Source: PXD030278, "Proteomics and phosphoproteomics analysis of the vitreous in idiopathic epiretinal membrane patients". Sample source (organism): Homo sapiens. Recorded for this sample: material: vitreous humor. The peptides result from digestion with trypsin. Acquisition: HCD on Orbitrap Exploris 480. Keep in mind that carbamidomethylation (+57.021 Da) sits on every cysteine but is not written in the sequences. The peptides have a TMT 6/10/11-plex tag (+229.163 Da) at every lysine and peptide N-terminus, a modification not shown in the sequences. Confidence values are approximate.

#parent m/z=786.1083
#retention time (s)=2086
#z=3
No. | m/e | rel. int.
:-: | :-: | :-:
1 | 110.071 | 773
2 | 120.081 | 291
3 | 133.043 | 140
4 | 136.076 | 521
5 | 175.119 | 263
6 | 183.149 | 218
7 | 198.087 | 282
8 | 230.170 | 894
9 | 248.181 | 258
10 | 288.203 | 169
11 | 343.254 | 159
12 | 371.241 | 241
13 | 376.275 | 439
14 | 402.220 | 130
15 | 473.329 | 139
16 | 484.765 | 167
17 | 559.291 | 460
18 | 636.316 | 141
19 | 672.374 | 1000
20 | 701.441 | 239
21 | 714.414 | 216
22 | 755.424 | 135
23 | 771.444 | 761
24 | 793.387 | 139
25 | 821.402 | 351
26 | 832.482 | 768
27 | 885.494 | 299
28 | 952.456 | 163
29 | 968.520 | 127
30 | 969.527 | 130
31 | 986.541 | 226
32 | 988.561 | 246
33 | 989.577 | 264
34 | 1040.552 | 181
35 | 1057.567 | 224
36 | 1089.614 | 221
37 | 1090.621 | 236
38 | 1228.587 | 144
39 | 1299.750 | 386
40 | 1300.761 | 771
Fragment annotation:
ion	m/z
y1	175.119
y3	371.241
y7	832.482
y9	988.561
y10	1089.614
y12	1299.750
b3	559.291
b4	672.374
b5	771.444
b6	885.494
b7	986.541
b8	1057.567
b7-H2O	968.520
b8-NH3	1040.552
imm(H)	110.071
whole tag	230.170
b7-H2O M+1	969.527
y10 M+1	1090.621
Best hit: AEELVNTAPLTGVPQHVPVR, probability 0.99
Modifications: only the fixed ones
Molecular formula: C102[13C]4H175N28[15N]O31
Share of listed intensity explained: 58%
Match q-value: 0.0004
Source protein: Transmembrane protein 132A (TMEM132A, Q24JP5)
Taxon: Homo sapiens
Stretches of unproven order: A1-E3, P9-L10, G12-V13, P14-V17, P18-V19